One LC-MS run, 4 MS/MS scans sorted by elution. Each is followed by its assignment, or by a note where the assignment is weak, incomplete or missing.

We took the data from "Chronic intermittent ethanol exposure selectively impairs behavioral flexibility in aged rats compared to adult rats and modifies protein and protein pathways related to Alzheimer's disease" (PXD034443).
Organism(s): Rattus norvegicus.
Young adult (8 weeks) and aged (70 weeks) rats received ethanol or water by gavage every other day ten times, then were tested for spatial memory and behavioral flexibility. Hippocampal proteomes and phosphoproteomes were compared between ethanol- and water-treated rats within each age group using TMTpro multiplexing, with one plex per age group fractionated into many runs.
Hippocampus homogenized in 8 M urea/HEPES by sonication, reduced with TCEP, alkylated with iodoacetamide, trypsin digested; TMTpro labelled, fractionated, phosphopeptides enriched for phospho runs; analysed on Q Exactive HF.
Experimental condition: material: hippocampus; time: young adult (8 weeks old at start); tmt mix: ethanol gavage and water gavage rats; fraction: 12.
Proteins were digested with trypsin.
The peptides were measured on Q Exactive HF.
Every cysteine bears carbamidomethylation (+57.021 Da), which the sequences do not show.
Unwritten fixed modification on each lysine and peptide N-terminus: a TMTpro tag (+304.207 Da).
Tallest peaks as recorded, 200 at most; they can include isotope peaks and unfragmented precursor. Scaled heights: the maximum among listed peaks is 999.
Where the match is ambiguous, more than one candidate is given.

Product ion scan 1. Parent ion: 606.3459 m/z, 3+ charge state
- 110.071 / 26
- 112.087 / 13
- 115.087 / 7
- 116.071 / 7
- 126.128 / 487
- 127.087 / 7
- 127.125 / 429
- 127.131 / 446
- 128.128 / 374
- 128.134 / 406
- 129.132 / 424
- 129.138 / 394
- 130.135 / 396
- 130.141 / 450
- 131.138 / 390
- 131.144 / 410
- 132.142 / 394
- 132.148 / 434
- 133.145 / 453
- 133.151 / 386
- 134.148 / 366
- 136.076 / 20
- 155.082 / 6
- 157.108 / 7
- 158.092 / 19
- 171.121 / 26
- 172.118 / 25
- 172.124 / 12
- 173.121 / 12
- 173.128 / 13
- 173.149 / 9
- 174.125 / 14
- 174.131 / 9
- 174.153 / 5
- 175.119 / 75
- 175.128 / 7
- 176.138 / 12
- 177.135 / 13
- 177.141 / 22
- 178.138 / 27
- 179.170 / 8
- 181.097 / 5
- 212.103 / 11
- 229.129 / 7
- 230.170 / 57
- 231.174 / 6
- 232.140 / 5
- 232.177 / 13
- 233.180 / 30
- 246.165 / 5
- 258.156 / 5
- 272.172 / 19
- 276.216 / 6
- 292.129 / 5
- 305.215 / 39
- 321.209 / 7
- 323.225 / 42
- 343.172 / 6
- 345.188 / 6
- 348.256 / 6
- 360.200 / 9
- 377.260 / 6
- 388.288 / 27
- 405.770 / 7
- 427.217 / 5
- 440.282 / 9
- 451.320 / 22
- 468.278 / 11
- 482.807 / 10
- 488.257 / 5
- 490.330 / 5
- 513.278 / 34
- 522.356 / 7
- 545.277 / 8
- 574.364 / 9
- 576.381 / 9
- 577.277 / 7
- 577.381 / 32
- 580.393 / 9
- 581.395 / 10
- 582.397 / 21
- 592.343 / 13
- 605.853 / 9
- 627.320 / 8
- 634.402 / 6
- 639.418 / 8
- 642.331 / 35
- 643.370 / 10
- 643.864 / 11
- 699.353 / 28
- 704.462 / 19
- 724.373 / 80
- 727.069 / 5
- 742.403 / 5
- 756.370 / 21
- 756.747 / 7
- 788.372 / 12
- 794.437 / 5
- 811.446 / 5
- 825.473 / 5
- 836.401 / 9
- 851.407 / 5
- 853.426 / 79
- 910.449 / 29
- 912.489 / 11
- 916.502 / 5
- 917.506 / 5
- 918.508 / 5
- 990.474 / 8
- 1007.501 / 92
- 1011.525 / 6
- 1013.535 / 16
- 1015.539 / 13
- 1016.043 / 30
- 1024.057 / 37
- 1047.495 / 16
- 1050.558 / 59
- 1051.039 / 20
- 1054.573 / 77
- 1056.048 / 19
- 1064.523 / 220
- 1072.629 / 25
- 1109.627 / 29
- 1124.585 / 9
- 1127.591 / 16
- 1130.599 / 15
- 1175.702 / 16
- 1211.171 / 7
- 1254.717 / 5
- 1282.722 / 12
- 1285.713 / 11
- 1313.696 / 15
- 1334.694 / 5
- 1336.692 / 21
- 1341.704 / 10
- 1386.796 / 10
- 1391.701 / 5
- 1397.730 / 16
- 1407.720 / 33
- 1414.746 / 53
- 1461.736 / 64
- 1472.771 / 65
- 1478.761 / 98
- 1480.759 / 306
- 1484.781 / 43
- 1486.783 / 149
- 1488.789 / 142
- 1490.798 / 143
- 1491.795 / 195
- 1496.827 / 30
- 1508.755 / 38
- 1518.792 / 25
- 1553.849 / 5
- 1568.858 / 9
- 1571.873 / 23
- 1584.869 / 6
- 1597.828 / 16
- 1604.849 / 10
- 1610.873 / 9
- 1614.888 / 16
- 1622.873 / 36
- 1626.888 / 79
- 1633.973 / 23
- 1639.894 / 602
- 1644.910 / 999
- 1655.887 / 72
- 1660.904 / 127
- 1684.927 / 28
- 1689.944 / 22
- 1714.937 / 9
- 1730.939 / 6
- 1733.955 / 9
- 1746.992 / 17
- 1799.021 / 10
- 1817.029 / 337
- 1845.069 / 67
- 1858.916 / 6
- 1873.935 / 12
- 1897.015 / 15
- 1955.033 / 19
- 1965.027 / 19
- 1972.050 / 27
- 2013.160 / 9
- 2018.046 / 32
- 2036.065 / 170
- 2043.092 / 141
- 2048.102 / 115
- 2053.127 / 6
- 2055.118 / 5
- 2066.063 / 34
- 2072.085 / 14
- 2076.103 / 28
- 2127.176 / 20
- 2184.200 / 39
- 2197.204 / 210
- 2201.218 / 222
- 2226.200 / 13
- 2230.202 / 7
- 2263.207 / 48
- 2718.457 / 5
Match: unknown

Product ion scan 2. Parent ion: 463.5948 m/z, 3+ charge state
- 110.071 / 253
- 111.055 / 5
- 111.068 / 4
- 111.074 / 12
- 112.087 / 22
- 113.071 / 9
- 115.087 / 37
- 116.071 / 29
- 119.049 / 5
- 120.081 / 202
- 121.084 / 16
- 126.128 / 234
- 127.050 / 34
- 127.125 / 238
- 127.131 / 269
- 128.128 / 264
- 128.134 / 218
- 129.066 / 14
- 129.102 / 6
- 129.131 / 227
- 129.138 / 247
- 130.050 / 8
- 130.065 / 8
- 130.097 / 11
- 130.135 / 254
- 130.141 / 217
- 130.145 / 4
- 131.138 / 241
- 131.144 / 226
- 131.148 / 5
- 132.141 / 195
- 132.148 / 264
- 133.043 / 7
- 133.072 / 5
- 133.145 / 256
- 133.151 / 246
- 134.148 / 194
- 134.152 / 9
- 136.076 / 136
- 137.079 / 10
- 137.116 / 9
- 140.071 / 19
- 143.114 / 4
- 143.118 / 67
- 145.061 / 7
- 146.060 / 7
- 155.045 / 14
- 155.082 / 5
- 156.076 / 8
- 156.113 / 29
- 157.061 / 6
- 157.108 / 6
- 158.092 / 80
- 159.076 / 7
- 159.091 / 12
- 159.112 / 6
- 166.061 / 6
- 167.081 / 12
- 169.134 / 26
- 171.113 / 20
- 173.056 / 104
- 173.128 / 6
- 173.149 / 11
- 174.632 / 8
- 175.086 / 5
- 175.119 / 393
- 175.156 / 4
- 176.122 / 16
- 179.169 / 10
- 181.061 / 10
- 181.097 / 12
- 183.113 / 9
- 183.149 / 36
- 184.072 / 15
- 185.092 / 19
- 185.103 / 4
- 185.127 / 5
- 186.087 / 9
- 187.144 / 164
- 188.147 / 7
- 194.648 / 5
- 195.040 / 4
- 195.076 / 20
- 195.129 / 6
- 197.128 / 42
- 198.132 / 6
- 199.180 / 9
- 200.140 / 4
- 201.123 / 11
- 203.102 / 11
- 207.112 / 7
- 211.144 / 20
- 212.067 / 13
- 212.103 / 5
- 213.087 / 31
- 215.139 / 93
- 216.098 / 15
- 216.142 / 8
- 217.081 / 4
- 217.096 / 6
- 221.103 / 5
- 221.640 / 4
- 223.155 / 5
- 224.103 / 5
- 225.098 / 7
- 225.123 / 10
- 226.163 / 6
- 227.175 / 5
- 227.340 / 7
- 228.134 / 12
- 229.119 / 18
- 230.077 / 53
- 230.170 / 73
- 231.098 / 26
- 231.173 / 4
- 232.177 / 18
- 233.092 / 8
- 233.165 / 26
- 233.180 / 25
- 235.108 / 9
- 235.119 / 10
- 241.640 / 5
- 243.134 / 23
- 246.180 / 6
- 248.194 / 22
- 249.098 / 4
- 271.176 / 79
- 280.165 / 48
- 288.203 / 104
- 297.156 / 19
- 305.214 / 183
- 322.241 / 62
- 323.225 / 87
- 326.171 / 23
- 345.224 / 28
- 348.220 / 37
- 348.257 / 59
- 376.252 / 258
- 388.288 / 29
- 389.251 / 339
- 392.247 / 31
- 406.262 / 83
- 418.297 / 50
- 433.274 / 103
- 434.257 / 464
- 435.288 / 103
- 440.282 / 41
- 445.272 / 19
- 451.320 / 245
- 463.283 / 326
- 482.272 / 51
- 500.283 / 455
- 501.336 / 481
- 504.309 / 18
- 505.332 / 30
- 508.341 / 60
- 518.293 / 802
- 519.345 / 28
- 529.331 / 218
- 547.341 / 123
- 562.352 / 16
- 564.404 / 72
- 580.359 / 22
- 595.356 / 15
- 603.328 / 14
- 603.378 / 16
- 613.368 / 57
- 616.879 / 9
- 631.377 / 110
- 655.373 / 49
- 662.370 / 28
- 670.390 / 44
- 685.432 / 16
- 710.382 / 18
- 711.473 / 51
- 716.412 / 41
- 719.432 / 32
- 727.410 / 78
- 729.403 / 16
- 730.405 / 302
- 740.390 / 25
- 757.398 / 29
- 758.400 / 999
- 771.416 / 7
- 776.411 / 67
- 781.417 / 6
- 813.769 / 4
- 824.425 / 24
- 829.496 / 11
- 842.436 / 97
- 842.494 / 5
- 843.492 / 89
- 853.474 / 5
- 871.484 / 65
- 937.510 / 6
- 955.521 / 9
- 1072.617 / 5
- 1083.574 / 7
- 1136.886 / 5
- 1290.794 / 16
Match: EIDGGLE(-h2o)TIR
Conf.: moderate, 80%
Next best: -
Annotation:
175.119,y1
288.203,y2
389.251,y3
195.129,y3++
500.283,y4
613.368,y5
670.390,y6
727.410,y7
842.436,y8
955.521,y9
434.257,b1
547.341,b2
662.370,b3
776.411,b5
157.108,y1-H2O
158.092,y1-NH3
271.176,y2-NH3
482.272,y4-H2O
241.640,y4-H2O++
595.356,y5-H2O
710.382,y7-NH3
824.425,y8-H2O
937.510,y9-H2O
529.331,b2-H2O
758.400,b5-H2O
871.484,b6-H2O
1083.574,b8-H2O
406.262,a1
519.345,a2
143.118,int GL-CO
145.061,int DG-CO
171.113,int GL
173.056,int DG
185.092,int E(-h2o)T-CO
187.144,int TI-CO
195.076,int E(-h2o)T-H2O
197.128,int LE(-h2o)-CO
201.123,int ID-CO
207.112,int LE(-h2o)-H2O
213.087,int E(-h2o)T
215.139,int TI
225.123,int LE(-h2o)
228.134,int GGL
229.119,int ID
230.077,int DGG
326.171,int LE(-h2o)T
112.087,Imm-R-NH3
305.214,whole tag
126.128,reporter ion
127.125,reporter ion
127.131,reporter ion
128.128,reporter ion
128.134,reporter ion
129.131,reporter ion
129.138,reporter ion
130.135,reporter ion
130.141,reporter ion
130.145,reporter ion
131.138,reporter ion
131.144,reporter ion
131.148,reporter ion
132.141,reporter ion
132.148,reporter ion
133.145,reporter ion
133.151,reporter ion
134.148,reporter ion
134.152,reporter ion
176.122,y1 M+1
188.147,int TI-CO M+1
198.132,int LE(-h2o)-CO M+1
216.142,int TI M+1

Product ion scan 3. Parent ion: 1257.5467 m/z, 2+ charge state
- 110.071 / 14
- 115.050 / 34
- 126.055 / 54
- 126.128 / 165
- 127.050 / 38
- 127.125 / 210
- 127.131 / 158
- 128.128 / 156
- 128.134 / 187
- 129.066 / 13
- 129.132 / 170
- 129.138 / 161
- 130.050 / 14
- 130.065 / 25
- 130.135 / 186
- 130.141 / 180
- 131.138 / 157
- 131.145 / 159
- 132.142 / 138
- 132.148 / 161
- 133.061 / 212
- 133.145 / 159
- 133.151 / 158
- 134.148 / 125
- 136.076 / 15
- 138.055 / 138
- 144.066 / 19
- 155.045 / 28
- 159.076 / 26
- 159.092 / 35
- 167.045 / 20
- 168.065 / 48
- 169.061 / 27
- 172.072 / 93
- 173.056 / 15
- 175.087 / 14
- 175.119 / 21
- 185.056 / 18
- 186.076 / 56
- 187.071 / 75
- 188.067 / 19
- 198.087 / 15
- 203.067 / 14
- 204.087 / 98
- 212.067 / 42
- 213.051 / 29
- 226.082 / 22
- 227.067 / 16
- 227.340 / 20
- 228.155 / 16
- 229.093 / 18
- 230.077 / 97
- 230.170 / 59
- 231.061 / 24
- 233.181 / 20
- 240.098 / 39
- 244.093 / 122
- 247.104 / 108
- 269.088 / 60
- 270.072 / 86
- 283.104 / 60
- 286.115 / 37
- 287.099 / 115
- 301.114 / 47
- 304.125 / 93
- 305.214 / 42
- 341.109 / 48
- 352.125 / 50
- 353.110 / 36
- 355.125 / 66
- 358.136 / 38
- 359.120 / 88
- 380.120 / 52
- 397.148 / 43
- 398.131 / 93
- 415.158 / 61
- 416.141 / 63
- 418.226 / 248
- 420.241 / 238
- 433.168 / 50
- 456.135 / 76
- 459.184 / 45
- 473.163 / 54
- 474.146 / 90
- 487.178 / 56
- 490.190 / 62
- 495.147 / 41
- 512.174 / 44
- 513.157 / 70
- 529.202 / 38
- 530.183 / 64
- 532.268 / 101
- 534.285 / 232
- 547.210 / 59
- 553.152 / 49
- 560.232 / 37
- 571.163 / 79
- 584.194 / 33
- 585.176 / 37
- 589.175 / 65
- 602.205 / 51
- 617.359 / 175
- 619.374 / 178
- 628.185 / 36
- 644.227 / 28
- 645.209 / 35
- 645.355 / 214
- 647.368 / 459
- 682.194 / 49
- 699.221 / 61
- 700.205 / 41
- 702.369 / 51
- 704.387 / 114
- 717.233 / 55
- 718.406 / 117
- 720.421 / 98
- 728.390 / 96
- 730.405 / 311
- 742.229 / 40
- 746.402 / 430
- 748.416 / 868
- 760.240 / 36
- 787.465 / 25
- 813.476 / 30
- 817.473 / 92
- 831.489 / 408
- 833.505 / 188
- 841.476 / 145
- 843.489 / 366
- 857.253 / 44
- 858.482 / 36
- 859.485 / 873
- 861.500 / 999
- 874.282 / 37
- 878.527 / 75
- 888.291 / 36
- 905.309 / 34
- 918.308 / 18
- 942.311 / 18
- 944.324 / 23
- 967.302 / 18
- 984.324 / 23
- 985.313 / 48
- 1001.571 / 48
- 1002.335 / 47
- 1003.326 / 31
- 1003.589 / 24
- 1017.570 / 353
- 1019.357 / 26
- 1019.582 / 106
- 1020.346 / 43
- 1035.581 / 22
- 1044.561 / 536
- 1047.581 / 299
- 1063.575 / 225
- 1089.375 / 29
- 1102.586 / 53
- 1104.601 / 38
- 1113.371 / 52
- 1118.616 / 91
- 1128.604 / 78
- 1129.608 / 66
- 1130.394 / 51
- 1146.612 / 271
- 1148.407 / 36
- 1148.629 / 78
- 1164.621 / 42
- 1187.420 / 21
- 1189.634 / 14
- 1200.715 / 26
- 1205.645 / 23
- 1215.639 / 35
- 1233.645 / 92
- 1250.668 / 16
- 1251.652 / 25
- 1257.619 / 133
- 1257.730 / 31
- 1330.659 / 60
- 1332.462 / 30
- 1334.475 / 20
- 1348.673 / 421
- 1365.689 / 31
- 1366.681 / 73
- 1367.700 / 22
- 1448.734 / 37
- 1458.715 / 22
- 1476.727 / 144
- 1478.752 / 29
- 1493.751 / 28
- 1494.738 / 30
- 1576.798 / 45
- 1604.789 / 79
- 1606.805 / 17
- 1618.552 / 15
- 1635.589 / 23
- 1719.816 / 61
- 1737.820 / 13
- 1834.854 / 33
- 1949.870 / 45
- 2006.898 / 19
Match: DNLTLW(ox)TSDQQDDDGGEGNN
Conf.: moderate, 75%
Next best: -
Annotation:
247.104,y2
304.125,y3
433.168,y4
490.190,y5
547.210,y6
1020.346,y10
1148.407,y11
420.241,b1
534.285,b2
647.368,b3
748.416,b4
861.500,b5
1063.575,b6
1164.621,b7
1251.652,b8
1366.681,b9
1494.738,b10
1737.820,b12
115.050,y1-H2O
229.093,y2-H2O
230.077,y2-NH3
286.115,y3-H2O
287.099,y3-NH3
415.158,y4-H2O
416.141,y4-NH3
473.163,y5-NH3
529.202,y6-H2O
530.183,y6-NH3
644.227,y7-H2O
645.209,y7-NH3
760.240,y8-NH3
874.282,y9-H2O
1002.335,y10-H2O
1003.326,y10-NH3
1130.394,y11-H2O
1332.462,y13-H2O
1635.589,y15-H2O
730.405,b4-H2O
843.489,b5-H2O
1146.612,b7-H2O
1233.645,b8-H2O
1348.673,b9-H2O
1476.727,b10-H2O
1604.789,b11-H2O
1719.816,b12-H2O
1834.854,b13-H2O
1949.870,b14-H2O
2006.898,b15-H2O
619.374,a3
720.421,a4
833.505,a5
1035.581,a6
159.076,int GE-CO
169.061,int GE-H2O
172.072,int GN
173.056,int DG
185.056,int SD-H2O
187.071,int GE
203.067,int SD
231.061,int DD
244.093,int DQ
283.104,int EGN-H2O
301.114,int EGN
358.136,int GEGN
359.120,int QDD
459.184,int SDQQ
474.146,int QDDD
487.178,int DQQD
159.092,Imm-W
305.214,whole tag
126.128,reporter ion
127.125,reporter ion
127.131,reporter ion
128.128,reporter ion
128.134,reporter ion
129.132,reporter ion
129.138,reporter ion
130.135,reporter ion
130.141,reporter ion
131.138,reporter ion
131.145,reporter ion
132.142,reporter ion
132.148,reporter ion
133.145,reporter ion
133.151,reporter ion
134.148,reporter ion

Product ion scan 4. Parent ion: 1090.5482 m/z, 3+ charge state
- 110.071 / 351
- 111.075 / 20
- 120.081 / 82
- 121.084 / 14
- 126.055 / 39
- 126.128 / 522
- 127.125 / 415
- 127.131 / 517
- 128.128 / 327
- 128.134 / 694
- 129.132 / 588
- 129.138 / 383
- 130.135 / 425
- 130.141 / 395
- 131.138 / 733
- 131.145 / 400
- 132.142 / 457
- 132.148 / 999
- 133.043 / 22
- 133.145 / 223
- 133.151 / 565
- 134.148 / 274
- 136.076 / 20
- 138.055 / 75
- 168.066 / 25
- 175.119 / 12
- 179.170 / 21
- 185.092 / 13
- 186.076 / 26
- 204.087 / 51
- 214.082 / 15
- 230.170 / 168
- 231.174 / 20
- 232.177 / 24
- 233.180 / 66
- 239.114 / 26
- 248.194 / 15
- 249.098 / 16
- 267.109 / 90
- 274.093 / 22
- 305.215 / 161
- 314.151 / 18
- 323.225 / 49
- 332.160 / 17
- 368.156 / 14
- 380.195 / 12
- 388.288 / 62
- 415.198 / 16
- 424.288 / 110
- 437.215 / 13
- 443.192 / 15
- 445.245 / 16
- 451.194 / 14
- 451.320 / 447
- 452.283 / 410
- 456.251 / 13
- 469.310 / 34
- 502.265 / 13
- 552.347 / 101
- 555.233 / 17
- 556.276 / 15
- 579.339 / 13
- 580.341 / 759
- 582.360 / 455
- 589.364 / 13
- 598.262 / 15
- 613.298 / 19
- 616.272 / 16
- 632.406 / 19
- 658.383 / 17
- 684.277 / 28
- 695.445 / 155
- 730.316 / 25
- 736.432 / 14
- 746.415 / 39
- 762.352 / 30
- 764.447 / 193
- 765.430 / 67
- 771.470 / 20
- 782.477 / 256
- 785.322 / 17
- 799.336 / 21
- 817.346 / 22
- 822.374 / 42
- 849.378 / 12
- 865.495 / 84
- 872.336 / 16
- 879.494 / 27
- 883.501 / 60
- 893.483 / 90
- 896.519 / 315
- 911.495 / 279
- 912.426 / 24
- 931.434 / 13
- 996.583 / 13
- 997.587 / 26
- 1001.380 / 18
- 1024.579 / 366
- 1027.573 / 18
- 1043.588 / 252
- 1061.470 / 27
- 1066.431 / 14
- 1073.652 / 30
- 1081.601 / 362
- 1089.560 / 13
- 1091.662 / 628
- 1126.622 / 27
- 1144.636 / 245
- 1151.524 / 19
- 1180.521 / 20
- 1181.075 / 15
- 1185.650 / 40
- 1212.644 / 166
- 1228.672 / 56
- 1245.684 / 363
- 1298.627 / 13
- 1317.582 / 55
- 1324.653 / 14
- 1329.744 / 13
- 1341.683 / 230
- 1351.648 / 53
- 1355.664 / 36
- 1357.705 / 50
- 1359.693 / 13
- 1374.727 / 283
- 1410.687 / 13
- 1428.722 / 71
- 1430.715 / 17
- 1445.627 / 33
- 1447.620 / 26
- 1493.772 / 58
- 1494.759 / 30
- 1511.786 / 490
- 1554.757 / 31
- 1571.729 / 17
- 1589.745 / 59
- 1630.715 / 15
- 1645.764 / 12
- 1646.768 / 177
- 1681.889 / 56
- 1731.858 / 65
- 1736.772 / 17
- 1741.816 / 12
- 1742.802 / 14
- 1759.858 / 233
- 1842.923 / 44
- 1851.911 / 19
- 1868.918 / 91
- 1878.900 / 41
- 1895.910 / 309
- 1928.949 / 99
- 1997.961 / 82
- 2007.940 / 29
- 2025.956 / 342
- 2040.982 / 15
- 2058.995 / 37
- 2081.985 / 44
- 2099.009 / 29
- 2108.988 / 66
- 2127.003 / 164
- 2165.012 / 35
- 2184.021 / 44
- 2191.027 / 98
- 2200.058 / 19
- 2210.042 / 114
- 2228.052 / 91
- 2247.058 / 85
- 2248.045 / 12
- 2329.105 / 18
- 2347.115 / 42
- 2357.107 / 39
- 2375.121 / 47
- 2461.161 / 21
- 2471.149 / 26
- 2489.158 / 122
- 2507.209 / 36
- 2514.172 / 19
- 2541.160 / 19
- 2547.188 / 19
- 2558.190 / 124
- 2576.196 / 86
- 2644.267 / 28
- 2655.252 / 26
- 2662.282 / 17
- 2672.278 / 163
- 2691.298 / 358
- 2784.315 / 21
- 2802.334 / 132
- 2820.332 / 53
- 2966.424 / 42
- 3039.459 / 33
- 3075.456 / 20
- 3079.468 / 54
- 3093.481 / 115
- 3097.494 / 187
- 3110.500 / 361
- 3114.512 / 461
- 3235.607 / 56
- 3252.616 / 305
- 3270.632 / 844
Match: FQPSFLGMESCGIHETTFNSIMK
Conf.: very high, 99%
Next best: -
Annotation:
451.320,y1
582.360,y2
695.445,y3
782.477,y4
896.519,y5
1043.588,y6
1144.636,y7
1245.684,y8
1374.727,y9
1511.786,y10
1681.889,y12
1928.949,y14
452.283,b1
580.341,b2
911.495,b5
1024.579,b6
1081.601,b7
1212.644,b8
1341.683,b9
1428.722,b10
1645.764,b12
1895.910,b14
879.494,y5-NH3
1126.622,y7-H2O
1357.705,y9-NH3
1493.772,y10-H2O
2040.982,y15-NH3
2228.052,y17-H2O
2576.196,y20-NH3
2672.278,y21-H2O
746.415,b4-H2O
893.483,b5-H2O
1324.653,b9-NH3
1571.729,b11-NH3
1741.816,b13-NH3
1878.900,b14-NH3
2007.940,b15-NH3
2108.988,b16-NH3
2357.107,b18-NH3
2471.149,b19-NH3
424.288,a1
552.347,a2
883.501,a5
996.583,a6
185.092,int PS
239.114,int HE-CO
249.098,int HE-H2O
267.109,int HE
314.151,int PSF-H2O
332.160,int PSF
368.156,int HET
380.195,int IHE
437.215,int GIHE
445.245,int PSFL
502.265,int PSFLG
110.071,Imm-H
120.081,Imm-F
133.043,Imm-C(cam)
305.215,whole tag
126.128,reporter ion
127.125,reporter ion
127.131,reporter ion
128.128,reporter ion
128.134,reporter ion
129.132,reporter ion
129.138,reporter ion
130.135,reporter ion
130.141,reporter ion
131.138,reporter ion
131.145,reporter ion
132.142,reporter ion
132.148,reporter ion
133.145,reporter ion
133.151,reporter ion
134.148,reporter ion
111.075,Imm-H M+1
121.084,Imm-F M+1